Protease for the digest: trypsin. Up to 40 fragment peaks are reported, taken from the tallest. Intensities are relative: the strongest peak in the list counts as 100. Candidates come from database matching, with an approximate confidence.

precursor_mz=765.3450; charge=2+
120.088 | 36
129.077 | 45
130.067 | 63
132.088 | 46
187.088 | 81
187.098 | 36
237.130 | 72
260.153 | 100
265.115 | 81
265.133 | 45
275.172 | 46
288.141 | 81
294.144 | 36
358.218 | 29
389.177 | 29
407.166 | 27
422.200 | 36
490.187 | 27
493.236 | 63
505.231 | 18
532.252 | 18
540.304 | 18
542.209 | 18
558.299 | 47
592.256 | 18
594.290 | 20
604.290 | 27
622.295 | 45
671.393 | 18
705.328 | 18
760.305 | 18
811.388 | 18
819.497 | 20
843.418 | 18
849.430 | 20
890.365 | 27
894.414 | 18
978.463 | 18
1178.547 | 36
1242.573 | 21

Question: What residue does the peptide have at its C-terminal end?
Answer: Lysine, symbol K.

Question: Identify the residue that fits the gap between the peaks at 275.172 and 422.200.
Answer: A difference of 147.028 is observed; it matches methionine (M) with oxidation, residue mass 147.035.

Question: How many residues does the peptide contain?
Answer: Its length is 12 residues.

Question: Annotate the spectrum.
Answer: 275.17 y2, 288.14 b2, 389.18 b3, 422.20 y3, 493.24 y4, 558.30 y5-CH4SO, 604.29 y5-H2O, 622.30 y5, 849.43 y7, 978.46 y8, 1242.57 y10

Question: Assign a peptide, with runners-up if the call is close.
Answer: TWTYENIEAM(+15.99)QK - very high